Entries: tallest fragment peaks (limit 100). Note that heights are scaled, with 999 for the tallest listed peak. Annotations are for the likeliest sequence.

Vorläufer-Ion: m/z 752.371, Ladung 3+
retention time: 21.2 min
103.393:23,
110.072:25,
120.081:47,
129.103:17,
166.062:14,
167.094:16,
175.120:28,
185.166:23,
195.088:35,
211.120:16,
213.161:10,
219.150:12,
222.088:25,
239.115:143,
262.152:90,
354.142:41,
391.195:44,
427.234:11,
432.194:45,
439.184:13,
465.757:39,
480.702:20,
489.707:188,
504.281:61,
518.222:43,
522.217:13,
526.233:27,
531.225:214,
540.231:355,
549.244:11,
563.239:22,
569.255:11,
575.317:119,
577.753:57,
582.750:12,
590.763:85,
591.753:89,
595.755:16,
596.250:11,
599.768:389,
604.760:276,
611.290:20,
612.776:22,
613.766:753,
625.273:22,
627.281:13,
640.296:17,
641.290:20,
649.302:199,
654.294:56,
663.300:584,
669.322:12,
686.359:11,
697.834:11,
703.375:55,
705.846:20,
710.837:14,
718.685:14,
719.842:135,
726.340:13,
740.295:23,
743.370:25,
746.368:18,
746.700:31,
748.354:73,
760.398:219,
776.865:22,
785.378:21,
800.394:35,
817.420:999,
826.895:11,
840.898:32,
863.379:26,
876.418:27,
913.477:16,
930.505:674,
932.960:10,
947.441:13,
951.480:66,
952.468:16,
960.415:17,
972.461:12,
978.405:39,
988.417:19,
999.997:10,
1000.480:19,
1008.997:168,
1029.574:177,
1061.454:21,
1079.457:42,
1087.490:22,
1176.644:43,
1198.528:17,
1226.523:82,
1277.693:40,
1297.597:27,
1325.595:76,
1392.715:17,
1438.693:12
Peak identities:
Imm-H	110.072
Imm-F	120.081
y1	175.120
internal-VL-CO	185.166
a2	211.120
internal-VL	213.161
b2	239.115
y2	262.152
b3	354.142
y3	391.195
b7++	432.194
y9++	465.757
b8-H2O++	480.702
b8++	489.707
y4	504.281
b9-H2O++	531.225
b9++	540.231
y5	575.317
b10-H2O++	604.760
b5	611.290
b10++	613.766
b11-H2O++	654.294
b11++	663.300
y6	703.375
b12-H2O++	710.837
y19+++	718.685
b12++	719.842
y7-NH3	743.370
p-H2O+++	746.368
p-NH3+++	746.700
b6	748.354
y7	760.398
b14++	776.865
y8-NH3	800.394
y8	817.420
b15++	840.898
b7	863.379
b16++	876.418
y9-NH3	913.477
y9	930.505
b17++	932.960
y17++	951.480
b8	978.405
y18-H2O++	999.997
y18-NH3++	1000.480
y18++	1008.997
y10	1029.574
b9-H2O	1061.454
b9	1079.457
y11	1176.644
a10	1198.528
b10	1226.523
y12	1277.693
a11	1297.597
b11	1325.595
y13	1392.715
Likeliest peptide: THDTRHDDTFVLGGQALESR (99%)
Formula: C94H147N31O34; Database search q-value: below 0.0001; Precursor neutral mass: 2254.091 Da; Stretches of unproven order: T4-R5

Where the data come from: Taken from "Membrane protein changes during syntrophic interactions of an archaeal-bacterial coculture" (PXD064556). Species in the dataset: Nitratidesulfovibrio vulgaris str. Hildenborough and Methanococcus maripaludis S2. Sample conditions: material: whole cells; medium: CCMA medium, anaerobic, 37 °C; time: stationary phase. Enzyme used for proteolysis: trypsin. The measurements used Orbitrap Exploris 480 as the mass spectrometer and HCD for fragmentation.